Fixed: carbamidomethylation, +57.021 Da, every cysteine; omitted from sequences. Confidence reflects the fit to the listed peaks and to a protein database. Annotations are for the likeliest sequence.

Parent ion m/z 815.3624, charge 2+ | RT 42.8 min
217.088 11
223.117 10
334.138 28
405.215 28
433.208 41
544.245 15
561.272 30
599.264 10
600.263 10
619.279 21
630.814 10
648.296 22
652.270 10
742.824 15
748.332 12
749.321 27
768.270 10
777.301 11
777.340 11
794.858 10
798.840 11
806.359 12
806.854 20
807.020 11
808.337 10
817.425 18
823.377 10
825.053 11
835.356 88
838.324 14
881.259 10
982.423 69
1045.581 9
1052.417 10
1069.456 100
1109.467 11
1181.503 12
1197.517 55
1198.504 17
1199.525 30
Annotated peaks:
619.279  y7
748.332  y8
835.356  y9
982.423  y10
1069.456  y11
1197.517  y12
599.264  y12²⁺
334.138  b3
433.208  b4
561.272  b5
648.296  b6
1052.417  y11-NH3
544.245  b5-NH3
405.215  a4
806.359  precursor-H2O²⁺
806.854  precursor-NH3²⁺
Peptide call: FADVQSFSEDTGGGGR, probability 90%
Modifications: none
Monoisotopic mass: 1628.7067 Da
Error: +2.2 ppm
Intensity explained: 64%
Measured neutral mass: 1628.710 Da
Order not shown by the fragments: F1-D3, D10-R16

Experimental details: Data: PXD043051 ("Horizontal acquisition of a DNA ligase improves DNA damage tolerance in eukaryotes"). Sample source (organism): Adineta vaga. The enzyme used for digestion was trypsin. The experiment used timsTOF Pro as its mass spectrometer.